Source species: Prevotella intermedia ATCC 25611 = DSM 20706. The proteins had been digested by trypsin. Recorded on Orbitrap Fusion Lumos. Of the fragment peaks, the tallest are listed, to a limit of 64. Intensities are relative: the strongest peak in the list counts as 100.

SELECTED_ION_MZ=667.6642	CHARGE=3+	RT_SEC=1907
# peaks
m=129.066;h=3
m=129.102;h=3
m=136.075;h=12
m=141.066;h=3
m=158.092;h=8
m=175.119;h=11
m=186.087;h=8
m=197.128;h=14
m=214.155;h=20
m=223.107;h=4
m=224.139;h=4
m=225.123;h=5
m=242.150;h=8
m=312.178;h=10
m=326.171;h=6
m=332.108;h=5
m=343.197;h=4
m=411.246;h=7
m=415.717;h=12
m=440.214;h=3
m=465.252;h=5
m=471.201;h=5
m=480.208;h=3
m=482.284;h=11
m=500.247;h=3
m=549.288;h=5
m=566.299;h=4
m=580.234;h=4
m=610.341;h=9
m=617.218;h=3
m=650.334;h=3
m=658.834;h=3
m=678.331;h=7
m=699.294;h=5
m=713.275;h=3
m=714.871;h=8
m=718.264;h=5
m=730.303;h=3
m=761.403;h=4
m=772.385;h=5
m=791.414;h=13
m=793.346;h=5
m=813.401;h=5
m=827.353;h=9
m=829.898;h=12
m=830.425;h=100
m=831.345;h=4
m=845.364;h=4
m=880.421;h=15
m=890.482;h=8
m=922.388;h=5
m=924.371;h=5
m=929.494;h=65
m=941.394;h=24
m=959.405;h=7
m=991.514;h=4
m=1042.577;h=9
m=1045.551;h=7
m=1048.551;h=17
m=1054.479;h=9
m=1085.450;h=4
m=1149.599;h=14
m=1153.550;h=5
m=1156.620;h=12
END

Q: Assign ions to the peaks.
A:
  136.075 immonium Y
  158.092 y1-NH3
  175.119 y1
  186.087 internal-GQ
  214.155 a2
  224.139 b2-H2O
  225.123 b2-NH3
  242.150 b2
  312.178 y2
  326.171 b3-NH3
  332.108 internal-TN(+0.98)D
  343.197 b3
  411.246 y3
  415.717 y7²⁺
  440.214 b4-H2O
  465.252 y8²⁺
  482.284 y4
  610.341 y5
  650.334 y6-NH3
  699.294 b7-H2O
  714.871 y13²⁺
  772.385 y14²⁺
  813.401 y7-NH3
  827.353 b8-H2O
  829.898 y15²⁺
  830.425 y7
  845.364 b8
  880.421 y16²⁺
  929.494 y8
  941.394 b9-H2O
  959.405 b9
  1042.577 y9
  1054.479 b10-H2O
  1153.550 b11-H2O
  1156.620 y10

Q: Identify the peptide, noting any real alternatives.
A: QLTN(+0.98)DGSQNIVYGQAVHR (prob. 0.98)

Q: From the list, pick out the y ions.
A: y1, y2, y3, y4, y5, y7, y8, y9, y10, y13, y14, y15 and y16.

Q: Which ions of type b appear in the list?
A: b2, b3, b8 and b9.

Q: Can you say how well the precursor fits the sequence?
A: The theoretical m/z is 667.6643, which gives an error of -0.2 ppm.

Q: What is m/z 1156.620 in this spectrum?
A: What appears at m/z 1156.620 is y10, namely the last 10 residues (NIVYGQAVHR), charge 1+.